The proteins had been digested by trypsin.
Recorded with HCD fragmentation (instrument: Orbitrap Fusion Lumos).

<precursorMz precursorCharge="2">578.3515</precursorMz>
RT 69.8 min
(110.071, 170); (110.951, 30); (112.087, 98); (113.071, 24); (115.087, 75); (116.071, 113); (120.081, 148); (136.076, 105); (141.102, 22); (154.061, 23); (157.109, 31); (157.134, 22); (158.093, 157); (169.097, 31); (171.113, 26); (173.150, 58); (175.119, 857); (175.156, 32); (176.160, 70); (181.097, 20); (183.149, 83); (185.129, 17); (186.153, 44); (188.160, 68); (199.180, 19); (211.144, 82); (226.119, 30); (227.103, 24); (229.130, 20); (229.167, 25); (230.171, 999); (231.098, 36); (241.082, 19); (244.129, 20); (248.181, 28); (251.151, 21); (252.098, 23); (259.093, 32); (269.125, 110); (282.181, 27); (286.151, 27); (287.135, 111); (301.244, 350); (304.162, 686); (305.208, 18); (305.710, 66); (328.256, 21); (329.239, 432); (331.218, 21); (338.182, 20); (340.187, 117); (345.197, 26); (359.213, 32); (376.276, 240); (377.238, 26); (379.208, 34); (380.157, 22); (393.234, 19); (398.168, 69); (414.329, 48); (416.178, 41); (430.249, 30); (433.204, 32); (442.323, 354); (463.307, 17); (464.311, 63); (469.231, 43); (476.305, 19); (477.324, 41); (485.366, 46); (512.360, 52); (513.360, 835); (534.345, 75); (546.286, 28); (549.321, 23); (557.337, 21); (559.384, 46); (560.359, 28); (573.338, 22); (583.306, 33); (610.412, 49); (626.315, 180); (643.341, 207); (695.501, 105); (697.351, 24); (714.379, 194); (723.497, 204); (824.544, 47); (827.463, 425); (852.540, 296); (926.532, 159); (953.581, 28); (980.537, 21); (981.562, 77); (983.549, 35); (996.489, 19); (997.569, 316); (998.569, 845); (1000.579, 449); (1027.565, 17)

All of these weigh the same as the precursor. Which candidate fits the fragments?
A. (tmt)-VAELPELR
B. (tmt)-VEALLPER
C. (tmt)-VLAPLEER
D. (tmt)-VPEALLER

Option C. Matched b and y fragment ions: 4 for A, 6 for B, 13 for C and 6 for D.

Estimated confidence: almost certain, 99%
Explained peaks: 112.087 = imm R-NH3 | 141.102 = int AP-CO | 157.109 = y1-H2O | 157.134 = int LA-CO | 158.093 = y1-NH3 | 169.097 = int AP | 175.119 = y1 | 183.149 = int PL-CO | 185.129 = int LA | 211.144 = int PL | 230.171 = cleaved tag | 231.098 = int EE-CO | 241.082 = int EE-H2O | 259.093 = int EE | 282.181 = int LAP | 286.151 = y2-H2O | 287.135 = y2-NH3 | 301.244 = a1 | 304.162 = y2 | 329.239 = b1 | 340.187 = int PLE | 414.329 = a2 | 416.178 = y3-NH3 | 433.204 = y3 | 442.323 = b2 | 469.231 = int PLEE | 485.366 = a3 | 513.360 = b3 | 546.286 = y4 | 610.412 = b4 | 626.315 = y5-NH3 | 643.341 = y5 | 695.501 = a5 | 697.351 = y6-NH3 | 714.379 = y6 | 723.497 = b5 | 824.544 = a6 | 827.463 = y7 | 852.540 = b6